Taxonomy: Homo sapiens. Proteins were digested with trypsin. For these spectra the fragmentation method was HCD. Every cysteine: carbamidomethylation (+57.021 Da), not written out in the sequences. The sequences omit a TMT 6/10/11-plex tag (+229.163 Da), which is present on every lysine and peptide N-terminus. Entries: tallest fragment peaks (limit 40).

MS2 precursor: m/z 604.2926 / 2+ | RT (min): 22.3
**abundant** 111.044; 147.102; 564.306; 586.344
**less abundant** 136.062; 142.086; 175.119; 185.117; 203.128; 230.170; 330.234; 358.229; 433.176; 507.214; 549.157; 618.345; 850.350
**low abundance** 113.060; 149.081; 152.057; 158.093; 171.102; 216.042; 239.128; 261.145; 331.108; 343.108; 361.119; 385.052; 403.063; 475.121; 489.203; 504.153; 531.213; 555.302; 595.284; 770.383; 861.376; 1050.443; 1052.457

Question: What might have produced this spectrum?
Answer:
#1 QPYY(+79.97)ATR (highly likely, 95%)

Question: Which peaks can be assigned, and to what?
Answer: 158.093 y1-NH3 | 175.119 y1 | 216.042 immonium Y(ph) | 230.170 cleaved tag | 330.234 a1 | 358.229 b1 | 504.153 internal-PYY(+79.97) | 555.302 parent-H3PO4++ | 595.284 parent-H2O++ | 618.345 b3 | 850.350 y6 | 861.376 b4

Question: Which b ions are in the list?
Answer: b1, b3 and b4.

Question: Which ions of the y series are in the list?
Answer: y1 and y6.

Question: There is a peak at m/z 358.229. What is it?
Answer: m/z 358.229 represents b1, namely the first residue (Q), charge 1+.